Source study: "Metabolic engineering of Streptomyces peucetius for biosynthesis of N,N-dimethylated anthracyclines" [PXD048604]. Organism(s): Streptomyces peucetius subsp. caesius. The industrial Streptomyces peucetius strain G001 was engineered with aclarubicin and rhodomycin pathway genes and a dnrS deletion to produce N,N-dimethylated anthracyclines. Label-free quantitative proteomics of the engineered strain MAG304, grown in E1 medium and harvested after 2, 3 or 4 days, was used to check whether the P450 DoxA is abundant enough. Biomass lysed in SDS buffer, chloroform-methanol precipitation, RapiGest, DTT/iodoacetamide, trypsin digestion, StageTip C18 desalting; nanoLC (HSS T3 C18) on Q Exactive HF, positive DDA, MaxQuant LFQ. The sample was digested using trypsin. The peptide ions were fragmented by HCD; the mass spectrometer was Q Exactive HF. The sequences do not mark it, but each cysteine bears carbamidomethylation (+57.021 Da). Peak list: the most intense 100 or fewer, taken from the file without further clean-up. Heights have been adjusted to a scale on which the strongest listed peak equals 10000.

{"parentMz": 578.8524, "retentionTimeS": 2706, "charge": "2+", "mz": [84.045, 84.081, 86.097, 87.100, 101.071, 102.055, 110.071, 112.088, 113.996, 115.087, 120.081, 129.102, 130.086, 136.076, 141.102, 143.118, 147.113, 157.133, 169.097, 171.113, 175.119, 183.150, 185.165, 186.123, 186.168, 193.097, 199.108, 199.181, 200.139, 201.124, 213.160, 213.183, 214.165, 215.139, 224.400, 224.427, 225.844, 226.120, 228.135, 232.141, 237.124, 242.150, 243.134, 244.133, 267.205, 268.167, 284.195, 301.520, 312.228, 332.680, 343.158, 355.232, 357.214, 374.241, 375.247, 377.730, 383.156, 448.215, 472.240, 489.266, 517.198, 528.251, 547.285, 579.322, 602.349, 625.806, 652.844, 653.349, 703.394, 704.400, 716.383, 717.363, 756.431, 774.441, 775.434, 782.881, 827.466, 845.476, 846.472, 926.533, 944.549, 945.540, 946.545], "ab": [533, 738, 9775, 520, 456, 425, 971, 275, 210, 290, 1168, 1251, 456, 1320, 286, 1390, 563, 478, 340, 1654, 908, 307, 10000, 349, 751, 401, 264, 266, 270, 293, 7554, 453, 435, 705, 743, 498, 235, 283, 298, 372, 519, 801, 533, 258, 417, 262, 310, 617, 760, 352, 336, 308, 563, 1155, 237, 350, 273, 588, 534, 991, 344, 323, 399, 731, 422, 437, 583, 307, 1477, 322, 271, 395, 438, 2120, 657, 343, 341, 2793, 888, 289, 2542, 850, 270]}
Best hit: VIVAATLDNLK
Probability correct: 0.99
Modifications: none; Calculated monoisotopic mass: 1155.6863 Da; Mass error: +3.4 ppm; Share of listed intensity explained: 70%; Bonds covered: 8 of 10; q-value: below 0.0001; Source protein: DNA-directed RNA polymerase subunit beta' (rpoC, A0ABY6I9X6); Protein's organism: Streptomyces peucetius; Neutral mass: 1155.690 Da
Peak assignments: 185.165 (a2); 86.097 (imm L/I); 213.160 (b2); 845.476 (y8); 944.549 (y9); 774.441 (y7); 171.113 (internal VA); 703.394 (y6); 143.118 (internal VA-CO); 129.102 (y1-H2O); 374.241 (y3); 489.266 (y4); 846.472 (y8 iso1); 242.150 (internal VAA); 312.228 (b3); 186.168 (a2 iso1); 84.081 (imm K-NH3); 215.139 (internal TL); 147.113 (y1); 357.214 (y3-NH3); 472.240 (y4-NH3); 87.100 (imm L/I iso1); 130.086 (y1-NH3); 756.431 (y7-H2O); 214.165 (b2 iso1); 602.349 (y5); 827.466 (y8-H2O); 704.400 (y6 iso1); 284.195 (internal IVA); 355.232 (internal IVAA); 228.135 (internal NL); 926.533 (y9-H2O); 200.139 (internal NL-CO); 375.247 (y3 iso1)